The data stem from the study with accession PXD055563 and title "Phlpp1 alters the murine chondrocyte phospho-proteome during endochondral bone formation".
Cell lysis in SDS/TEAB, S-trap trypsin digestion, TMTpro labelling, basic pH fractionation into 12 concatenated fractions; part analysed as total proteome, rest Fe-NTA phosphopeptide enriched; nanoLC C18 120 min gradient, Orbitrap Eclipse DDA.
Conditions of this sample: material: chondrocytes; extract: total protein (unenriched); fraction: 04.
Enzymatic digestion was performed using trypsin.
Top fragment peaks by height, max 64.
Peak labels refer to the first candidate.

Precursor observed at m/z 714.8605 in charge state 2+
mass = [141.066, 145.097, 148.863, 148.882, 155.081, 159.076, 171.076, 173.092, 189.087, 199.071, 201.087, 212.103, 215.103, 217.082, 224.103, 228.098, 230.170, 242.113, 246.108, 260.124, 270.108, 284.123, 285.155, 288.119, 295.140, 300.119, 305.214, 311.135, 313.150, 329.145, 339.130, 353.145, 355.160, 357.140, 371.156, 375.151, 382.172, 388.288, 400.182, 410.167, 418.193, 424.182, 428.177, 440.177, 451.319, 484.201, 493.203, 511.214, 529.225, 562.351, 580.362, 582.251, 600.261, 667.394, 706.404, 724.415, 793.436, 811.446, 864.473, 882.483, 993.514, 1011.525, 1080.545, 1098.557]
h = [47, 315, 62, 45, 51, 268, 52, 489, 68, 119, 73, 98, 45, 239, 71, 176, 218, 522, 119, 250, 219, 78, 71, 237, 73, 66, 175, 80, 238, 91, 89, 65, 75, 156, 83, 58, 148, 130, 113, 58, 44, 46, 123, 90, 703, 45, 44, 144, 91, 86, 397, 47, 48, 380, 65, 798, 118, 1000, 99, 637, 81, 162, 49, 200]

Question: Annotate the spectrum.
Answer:
- 451.32: y_1
- 580.36: y_2
- 667.39: y_3
- 724.42: y_4
- 811.45: y_5
- 882.48: y_6
- 1011.53: y_7
- 1098.56: y_8
- 173.09: b_2
- 260.12: b_3
- 418.19: b_5
- 562.35: y_2-H2O
- 706.40: y_4-H2O
- 793.44: y_5-H2O
- 864.47: y_6-H2O
- 993.51: y_7-H2O
- 1080.55: y_8-H2O
- 155.08: b_2-H2O
- 242.11: b_3-H2O
- 313.15: b_4-H2O
- 400.18: b_5-H2O
- 529.23: b_6-H2O
- 600.26: b_7-H2O
- 145.10: a_2
- 141.07: int(AS-H2O)
- 159.08: int(AS)
- 189.09: int(SE-CO)
- 199.07: int(SE-H2O)
- 201.09: int(EA)
- 217.08: int(SE)
- 228.10: int(SAS-H2O)
- 246.11: int(SAS)
- 270.11: int(ASE-H2O)
- 288.12: int(ASE)
- 375.15: int(SASE)
- 305.21: tag ion

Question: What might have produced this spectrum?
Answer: TASASEASGSEK[TMTpro] (prob. 0.99)